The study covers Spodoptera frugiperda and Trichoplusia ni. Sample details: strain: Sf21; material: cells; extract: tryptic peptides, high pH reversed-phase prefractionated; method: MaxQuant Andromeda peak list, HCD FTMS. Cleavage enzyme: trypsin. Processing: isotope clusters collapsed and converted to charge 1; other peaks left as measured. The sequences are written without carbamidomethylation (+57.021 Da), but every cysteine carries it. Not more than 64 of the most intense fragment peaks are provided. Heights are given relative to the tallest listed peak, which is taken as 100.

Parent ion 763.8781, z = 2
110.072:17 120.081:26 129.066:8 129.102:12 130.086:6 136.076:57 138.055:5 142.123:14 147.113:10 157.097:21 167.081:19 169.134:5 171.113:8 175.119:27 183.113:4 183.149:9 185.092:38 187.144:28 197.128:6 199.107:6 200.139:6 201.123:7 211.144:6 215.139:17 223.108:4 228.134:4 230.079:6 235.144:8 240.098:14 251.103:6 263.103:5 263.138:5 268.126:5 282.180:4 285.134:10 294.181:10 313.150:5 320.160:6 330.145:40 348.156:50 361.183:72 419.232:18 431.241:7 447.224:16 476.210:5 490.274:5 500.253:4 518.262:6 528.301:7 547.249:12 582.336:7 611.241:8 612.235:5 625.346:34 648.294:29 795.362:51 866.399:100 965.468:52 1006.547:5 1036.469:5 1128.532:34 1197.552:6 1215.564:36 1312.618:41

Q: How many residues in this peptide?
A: It has 14 residues.

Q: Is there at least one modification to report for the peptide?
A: None to report.

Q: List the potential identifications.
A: ITPSYVAFTADGER, almost certain, 99%

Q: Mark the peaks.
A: y1 175.12; y3 361.18; y4 476.21; y5 547.25; y6 648.29; y7 795.36; y8 866.40; y9 965.47; y10 1128.53; y11 1215.56; y12 1312.62; b2 215.14; y11-H2O 1197.55; b2-H2O 197.13; b3-H2O 294.18; a2 187.14; internal PS-CO 157.10; internal PS-H2O 167.08; internal VA 171.11; internal PS 185.09; internal TP 199.11; internal SY-CO 223.11; internal YV-CO 235.14; internal SY 251.10; internal YV 263.14; internal AFT 320.16; internal PSY-H2O 330.15; internal PSY 348.16; internal VAFT 419.23; internal PSYV 447.22; internal PSYVA 518.26; immonium F 120.08; immonium Y 136.08

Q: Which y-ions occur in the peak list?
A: y1, y3, y4, y5, y6, y7, y8, y9, y10, y11 and y12.

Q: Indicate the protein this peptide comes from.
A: Endoplasmic reticulum chaperone BIP (SFRICE016243.2, A0A2H1WX17, Spodoptera frugiperda), residues 64 to 77 (other genes whose proteins hold it: 3).